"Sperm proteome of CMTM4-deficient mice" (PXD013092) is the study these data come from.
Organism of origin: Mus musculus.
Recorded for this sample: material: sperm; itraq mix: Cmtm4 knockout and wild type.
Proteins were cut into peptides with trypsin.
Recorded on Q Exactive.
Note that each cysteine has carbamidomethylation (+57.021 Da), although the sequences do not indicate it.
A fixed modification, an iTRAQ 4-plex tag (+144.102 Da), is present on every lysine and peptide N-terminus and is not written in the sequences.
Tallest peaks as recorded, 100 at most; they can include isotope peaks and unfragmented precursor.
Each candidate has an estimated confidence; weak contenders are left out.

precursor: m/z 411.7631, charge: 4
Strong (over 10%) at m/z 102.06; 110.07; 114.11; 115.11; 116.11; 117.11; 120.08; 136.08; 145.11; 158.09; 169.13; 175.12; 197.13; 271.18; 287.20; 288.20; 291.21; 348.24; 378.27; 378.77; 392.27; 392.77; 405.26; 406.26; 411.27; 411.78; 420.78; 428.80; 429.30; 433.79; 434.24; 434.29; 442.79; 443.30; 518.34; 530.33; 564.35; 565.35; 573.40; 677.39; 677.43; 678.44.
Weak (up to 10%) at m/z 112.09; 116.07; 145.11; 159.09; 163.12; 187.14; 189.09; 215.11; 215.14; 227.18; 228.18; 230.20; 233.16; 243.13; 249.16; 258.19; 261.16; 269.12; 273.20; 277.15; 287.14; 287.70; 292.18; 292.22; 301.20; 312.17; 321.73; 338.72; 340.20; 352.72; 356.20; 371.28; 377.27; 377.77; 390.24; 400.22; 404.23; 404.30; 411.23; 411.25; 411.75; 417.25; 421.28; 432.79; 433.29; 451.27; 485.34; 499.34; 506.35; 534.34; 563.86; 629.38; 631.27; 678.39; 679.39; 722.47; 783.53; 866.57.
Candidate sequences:
* GVKPITLELGGK - 90%
Elemental formula: C67[13C]9H134N17[15N]3O19; Error: -6.9 ppm; Share of listed intensity explained: 52%; Bond coverage: 9 of 11; Source protein: 4-trimethylaminobutyraldehyde dehydrogenase (Aldh9a1, Q9JLJ2); Species: Mus musculus
Matched peaks:
| m/z | ion |
|---|---|
| 116.11 | reporter ion |
| 117.11 | reporter ion |
| 405.26 | y3 |
| 114.11 | reporter ion |
| 115.11 | reporter ion |
| 433.79 | b6-H2O 2+ |
| 291.21 | y1 |
| 392.27 | b5 2+ |
| 145.11 | whole tag |
| 348.24 | y2 |
| 434.29 | b6-H2O 2+ 13C |
| 442.79 | b6 2+ |
| 287.20 | b3 2+ |
| 518.34 | y4 |
| 573.40 | b3 |
| 406.26 | y3 13C |
| 392.77 | b5 2+ 13C |
| 102.06 | imm E |
| 443.30 | b6 2+ 13C |
| 301.20 | b2 |
| 499.34 | b7 2+ |
| 866.57 | b6-H2O |
| 273.20 | a2 |
| 292.22 | y1 13C |
| 563.86 | b8 2+ |
| 783.53 | b5 |
| 287.70 | b3 2+ 13C |
| 629.38 | y5-H2O |